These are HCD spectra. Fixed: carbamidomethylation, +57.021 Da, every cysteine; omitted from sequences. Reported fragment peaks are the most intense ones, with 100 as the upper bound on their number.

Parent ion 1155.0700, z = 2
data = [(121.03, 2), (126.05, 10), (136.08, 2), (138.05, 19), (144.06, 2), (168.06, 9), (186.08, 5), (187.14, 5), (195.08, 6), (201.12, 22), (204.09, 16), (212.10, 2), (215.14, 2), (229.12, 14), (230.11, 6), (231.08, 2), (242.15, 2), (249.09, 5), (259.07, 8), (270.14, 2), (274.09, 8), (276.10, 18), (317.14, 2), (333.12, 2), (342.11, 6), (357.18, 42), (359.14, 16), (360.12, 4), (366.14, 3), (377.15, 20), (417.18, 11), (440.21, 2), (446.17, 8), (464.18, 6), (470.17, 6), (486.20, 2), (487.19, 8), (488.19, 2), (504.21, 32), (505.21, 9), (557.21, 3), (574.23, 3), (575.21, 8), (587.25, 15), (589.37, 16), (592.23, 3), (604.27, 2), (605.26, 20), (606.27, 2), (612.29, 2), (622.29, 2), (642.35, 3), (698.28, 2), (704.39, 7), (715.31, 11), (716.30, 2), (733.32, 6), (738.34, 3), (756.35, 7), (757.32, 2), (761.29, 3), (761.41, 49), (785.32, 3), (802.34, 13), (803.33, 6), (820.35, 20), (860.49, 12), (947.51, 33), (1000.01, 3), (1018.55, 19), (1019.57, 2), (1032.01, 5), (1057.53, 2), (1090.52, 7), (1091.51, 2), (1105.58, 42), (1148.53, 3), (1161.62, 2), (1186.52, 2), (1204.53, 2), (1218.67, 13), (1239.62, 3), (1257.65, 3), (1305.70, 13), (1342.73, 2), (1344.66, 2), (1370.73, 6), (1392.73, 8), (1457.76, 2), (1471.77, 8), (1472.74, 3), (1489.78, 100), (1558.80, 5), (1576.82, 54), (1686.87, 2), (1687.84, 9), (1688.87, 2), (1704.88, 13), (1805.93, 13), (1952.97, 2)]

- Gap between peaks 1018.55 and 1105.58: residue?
  Gap: 87.03 | Match: serine (S) | Residue mass: 87.03

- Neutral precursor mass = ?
  Applying (m/z − 1.00728) × 2 yields 2308.125 Da.

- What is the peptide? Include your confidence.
  1) DIQM[Oxidation]TQSPSSLSASVGDRVTIT, 0.99

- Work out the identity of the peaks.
  201.12 = a_2; 212.10 = int(TQ-H2O); 215.14 = y_2-H2O; 229.12 = b_2; 230.11 = int(TQ); 231.08 = int(M[Oxidation]T-H2O); 242.15 = int(IQ); 249.09 = int(M[Oxidation]T); 276.10 = int(QM[Oxidation]); 317.14 = int(TQS); 357.18 = b_3; 359.14 = int(QM[Oxidation]T-H2O); 377.15 = int(QM[Oxidation]T); 440.21 = b_4-CH4SO; 464.18 = int(M[Oxidation]TQS); 486.20 = b_4-H2O; 504.21 = b_4; 505.21 = int(QM[Oxidation]TQ); 587.25 = b_5-H2O; 589.37 = y_5; 605.26 = b_5; 704.39 = y_6; 715.31 = b_6-H2O; 716.30 = b_6-NH3; 733.32 = b_6; 756.35 = b_7-CH4SO; 761.41 = y_7; 802.34 = b_7-H2O; 820.35 = b_7; 860.49 = y_8; 947.51 = y_9; 1018.55 = y_10; 1032.01 = y_20-H2O 2+; 1105.58 = y_11; 1218.67 = y_12; 1305.70 = y_13; 1392.73 = y_14; 1471.77 = y_15-H2O; 1489.78 = y_15; 1558.80 = y_16-H2O; 1576.82 = y_16; 1686.87 = y_17-H2O; 1687.84 = y_17-NH3; 1704.88 = y_17; 1805.93 = y_18

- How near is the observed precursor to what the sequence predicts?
  From the calculated m/z, 1155.0681, an error of +1.6 ppm follows.

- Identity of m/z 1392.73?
  m/z 1392.73 is assigned as y_14, that is, the last 14 residues (SSLSASVGDRVTIT), charge 1+.